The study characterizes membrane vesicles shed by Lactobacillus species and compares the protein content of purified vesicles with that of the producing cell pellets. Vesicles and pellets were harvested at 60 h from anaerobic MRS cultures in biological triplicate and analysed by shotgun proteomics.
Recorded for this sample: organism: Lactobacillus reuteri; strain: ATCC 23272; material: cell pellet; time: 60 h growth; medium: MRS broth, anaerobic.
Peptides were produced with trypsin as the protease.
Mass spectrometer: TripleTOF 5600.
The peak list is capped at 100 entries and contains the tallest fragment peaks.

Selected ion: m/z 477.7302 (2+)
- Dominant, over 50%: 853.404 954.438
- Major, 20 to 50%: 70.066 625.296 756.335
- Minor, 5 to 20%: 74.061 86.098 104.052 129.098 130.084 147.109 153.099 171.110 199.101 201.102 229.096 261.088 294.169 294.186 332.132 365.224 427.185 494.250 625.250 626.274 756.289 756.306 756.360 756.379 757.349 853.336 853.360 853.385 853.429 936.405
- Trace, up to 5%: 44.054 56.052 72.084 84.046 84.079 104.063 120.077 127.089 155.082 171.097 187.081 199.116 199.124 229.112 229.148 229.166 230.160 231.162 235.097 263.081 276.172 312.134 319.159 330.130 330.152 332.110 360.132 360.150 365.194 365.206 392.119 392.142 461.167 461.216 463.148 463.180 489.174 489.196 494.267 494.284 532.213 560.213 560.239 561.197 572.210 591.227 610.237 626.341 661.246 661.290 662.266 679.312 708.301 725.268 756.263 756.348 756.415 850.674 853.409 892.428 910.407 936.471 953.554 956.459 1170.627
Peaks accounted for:
- y1+ +K, 147.109
- y2+ +F, 294.186
- y3+ +A, 365.224
- y4+ +E, 494.267
- y5+ +M, 625.296
- y6+ +M, 756.348
- y7+ +P, 853.404
- b2+ +TP, 199.116
- b3+ +M, 330.152
- b6+ +MEA, 661.290
- y1-NH3+, 130.084
- y2-H2O+, 276.172
- b3-H2O+, 312.134
- a1+, 74.061
- a2+, 171.110
- int MEA, 332.132
- int PMM, 360.150
- int MME, 392.142
- int MMEA, 463.180
- int PMME, 489.196
- imm(P), 70.066
- imm(E-H2O), 84.046
- imm(K-NH3), 84.079
- imm(M), 104.052
Leading candidate: TPMMEAFK
Match probability: 99%
Alternative assignments: none
Modifications: none; Formula: C42H67N9O12S2; Precursor error: +11.3 ppm; Cleavages seen: 7 of 7; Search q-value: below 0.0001; Protein: Cell division protein FtsZ (ftsZ, A5VJ36); Location: 180-187; Taxon: Limosilactobacillus reuteri